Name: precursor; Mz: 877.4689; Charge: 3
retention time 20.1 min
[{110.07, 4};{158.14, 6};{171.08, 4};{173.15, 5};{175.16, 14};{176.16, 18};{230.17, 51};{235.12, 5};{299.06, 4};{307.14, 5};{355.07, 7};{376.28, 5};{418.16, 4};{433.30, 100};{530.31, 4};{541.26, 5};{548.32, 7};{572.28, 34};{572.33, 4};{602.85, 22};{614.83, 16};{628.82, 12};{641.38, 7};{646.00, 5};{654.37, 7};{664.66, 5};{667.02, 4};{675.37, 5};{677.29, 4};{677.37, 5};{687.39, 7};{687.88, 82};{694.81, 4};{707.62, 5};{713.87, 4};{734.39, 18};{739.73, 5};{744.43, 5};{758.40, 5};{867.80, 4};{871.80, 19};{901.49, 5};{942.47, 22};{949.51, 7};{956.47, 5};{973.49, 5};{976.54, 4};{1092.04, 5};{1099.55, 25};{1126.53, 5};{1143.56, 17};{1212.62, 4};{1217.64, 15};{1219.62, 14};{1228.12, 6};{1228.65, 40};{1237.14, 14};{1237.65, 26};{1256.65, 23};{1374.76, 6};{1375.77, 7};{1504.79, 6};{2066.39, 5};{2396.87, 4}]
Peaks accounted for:
y1 376.28
y2 433.30
y3 548.32
y4 677.37
y5 734.39
y7^2 602.85
y9 1374.76
y9^2 687.88
y10^2 744.43
y14^2 901.49
b5 758.40
b8 973.49
b10 1143.56
b10^2 572.28
b11 1256.65
b11^2 628.82
b13^2 713.87
b18^2 1099.55
y3-18 530.31
b8-17 956.47
b10-17 1126.53
a11 1228.65
precursor-17^3 871.80
int(P[Oxidation]G) 171.08
int(P[Oxidation]GP[Oxidation]K[TMT6plex]) 641.38
whole tag 230.17
y9 13C 1375.77
Proposed peptides:
  [TMT6plex]-GERGEAGSP[Oxidation]GIP[Oxidation]GP[Oxidation]K[TMT6plex]GEDGK[TMT6plex] (prob. 0.75)

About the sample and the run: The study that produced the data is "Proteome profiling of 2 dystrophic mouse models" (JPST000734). The biological material was derived from Mus musculus. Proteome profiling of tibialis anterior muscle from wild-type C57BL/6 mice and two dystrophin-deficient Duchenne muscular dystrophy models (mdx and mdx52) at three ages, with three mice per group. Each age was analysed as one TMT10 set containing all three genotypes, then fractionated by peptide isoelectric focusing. Sample details: strain: C57BL/6 background; material: tibialis anterior muscle; health: mixed: healthy and Duchenne muscular dystrophy models; multiplexed genotypes: wild type, mdx, mdx52 (3 mice each); fraction: IEF fraction 71. The protein sample was treated with trypsin for digestion. These are HCD spectra acquired on Q Exactive.